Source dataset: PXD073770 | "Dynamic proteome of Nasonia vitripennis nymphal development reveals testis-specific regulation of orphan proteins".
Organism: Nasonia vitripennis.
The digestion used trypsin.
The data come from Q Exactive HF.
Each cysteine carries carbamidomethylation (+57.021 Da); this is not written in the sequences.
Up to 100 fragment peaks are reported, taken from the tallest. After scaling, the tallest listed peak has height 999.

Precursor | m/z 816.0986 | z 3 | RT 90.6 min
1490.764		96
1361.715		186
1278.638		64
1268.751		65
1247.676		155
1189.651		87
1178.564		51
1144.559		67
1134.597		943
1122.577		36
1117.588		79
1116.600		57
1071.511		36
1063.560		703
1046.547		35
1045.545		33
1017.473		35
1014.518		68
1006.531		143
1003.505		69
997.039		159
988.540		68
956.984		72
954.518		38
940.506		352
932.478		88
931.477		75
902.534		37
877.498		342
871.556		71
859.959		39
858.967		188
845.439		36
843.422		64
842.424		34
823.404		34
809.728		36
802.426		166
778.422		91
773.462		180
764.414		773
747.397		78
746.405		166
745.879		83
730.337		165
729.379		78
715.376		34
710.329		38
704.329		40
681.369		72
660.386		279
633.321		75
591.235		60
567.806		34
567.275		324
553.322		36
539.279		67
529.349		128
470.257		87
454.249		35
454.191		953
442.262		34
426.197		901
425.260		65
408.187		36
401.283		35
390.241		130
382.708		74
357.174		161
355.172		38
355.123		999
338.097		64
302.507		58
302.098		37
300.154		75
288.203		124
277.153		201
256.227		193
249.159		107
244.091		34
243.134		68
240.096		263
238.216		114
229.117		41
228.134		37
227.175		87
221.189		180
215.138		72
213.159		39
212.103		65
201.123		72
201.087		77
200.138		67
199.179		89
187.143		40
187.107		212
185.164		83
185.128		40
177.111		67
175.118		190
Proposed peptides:
1. (pyro)-QQDVIYLLENIAGELPNQHLR 99%
Mods: cyclisation to pyroglutamate on the N-terminus; Formula: C109H172N30O34; Monoisotopic mass: 2445.2652 Da; Mass error: +3.6 ppm; Bond coverage: 18 of 20; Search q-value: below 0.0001; Species: Nasonia vitripennis; Neutral mass: 2445.274 Da
Assigned peaks:
y1: 175.118
y2: 288.203
y3: 425.260
y4: 553.322
y6: 764.414
y6(2+): 382.708
y7: 877.498
y8: 1006.531
y9: 1063.560
y10: 1134.597
y10(2+): 567.806
y11: 1247.676
y12: 1361.715
y12(2+): 681.369
y13: 1490.764
y13(2+): 745.879
y14(2+): 802.426
y15(2+): 858.967
y16(2+): 940.506
y17(2+): 997.039
b2: 240.096
b3: 355.123
b4: 454.191
b5: 567.275
b6: 730.337
b7: 843.422
y8-18: 988.540
y9-18: 1045.545
b3-17: 338.097
b19-17(2+): 1071.511
a2: 212.103
a4: 426.197
a5: 539.279
internal IA: 185.128
internal VI-28: 185.164
internal LL-28: 199.179
internal NI-28: 200.138
internal VI: 213.159
internal LE-28: 215.138
internal LL: 227.175
internal NI: 228.134
internal LE: 243.134
internal QD: 244.091
internal IY-28: 249.159
internal IY: 277.153
internal GEL: 300.154
internal LEN: 357.174
internal LLEN: 470.257
y9-18 13C: 1046.547